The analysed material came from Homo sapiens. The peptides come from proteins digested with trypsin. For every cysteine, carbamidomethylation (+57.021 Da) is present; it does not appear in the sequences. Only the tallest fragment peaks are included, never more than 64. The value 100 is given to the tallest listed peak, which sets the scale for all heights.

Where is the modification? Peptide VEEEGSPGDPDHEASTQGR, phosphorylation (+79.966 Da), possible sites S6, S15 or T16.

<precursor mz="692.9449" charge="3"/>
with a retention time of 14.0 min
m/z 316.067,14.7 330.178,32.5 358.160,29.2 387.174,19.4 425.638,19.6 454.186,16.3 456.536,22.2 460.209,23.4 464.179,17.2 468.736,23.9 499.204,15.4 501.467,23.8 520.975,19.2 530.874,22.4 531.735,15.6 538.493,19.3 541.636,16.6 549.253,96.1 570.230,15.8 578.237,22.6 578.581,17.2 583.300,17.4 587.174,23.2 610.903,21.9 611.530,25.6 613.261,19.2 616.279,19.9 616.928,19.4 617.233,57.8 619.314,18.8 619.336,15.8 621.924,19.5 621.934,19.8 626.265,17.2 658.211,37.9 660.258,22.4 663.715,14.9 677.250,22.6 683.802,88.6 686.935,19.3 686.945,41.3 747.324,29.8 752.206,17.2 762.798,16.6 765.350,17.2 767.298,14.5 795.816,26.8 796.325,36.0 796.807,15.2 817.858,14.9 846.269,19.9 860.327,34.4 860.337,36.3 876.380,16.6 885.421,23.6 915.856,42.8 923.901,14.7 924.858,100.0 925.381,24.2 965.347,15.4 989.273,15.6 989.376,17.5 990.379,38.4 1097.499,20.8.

Modification site S6, peptide VEEEGS(ph)PGDPDHEASTQGR. With the modification on S6 there is a fit to y10²⁺ at 549.253, y13²⁺ at 683.802 and y8 at 885.421; with it on S15 there is not. With the modification on S6 there is a fit to y10²⁺ at 549.253, y13²⁺ at 683.802 and y8 at 885.421; with it on T16 there is not.

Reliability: 0.99
Identified fragments: 619.31 (y6), 885.42 (y8), 1097.50 (y10), 549.25 (y10²⁺), 683.80 (y13²⁺), 767.30 (y14²⁺), 795.82 (y15²⁺), 860.34 (y16²⁺), 924.86 (y17²⁺), 989.38 (y18²⁺), 358.16 (b3), 626.27 (y12-H2O²⁺), 915.86 (y17-H2O²⁺), 686.94 (precursor-H2O³⁺)